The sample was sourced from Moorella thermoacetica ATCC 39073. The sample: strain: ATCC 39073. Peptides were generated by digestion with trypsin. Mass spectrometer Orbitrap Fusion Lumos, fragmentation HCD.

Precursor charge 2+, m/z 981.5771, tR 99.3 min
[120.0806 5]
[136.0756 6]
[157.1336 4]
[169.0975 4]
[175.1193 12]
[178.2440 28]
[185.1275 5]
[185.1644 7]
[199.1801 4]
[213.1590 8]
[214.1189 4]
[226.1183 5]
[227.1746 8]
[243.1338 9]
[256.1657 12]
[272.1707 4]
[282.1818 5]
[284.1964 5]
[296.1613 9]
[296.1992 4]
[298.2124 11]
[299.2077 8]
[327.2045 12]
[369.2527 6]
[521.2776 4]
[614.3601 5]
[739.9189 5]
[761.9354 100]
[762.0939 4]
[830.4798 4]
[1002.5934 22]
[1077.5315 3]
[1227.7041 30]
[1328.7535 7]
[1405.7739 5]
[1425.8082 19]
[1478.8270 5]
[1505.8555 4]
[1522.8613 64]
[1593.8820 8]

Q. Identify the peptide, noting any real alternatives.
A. ILAAAPPTPQPLVYEIIR - high, 99%

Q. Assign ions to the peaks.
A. 136.0756 Y immonium | 157.1336 internal LA-28 | 169.0975 internal AP | 175.1193 y1 | 185.1275 internal LA | 185.1644 internal LV-28 | 199.1801 a2 | 213.1590 internal LV | 214.1189 internal AAA | 226.1183 internal PQ | 227.1746 b2 | 243.1338 internal EI | 256.1657 internal LAA | 296.1613 internal PPT | 298.2124 b3 | 327.2045 internal LAAA | 369.2527 b4 | 614.3601 y10(2+) | 761.9354 y13(2+) | 1002.5934 y8 | 1227.7041 y10 | 1328.7535 y11 | 1425.8082 y12 | 1505.8555 y13-17 | 1522.8613 y13 | 1593.8820 y14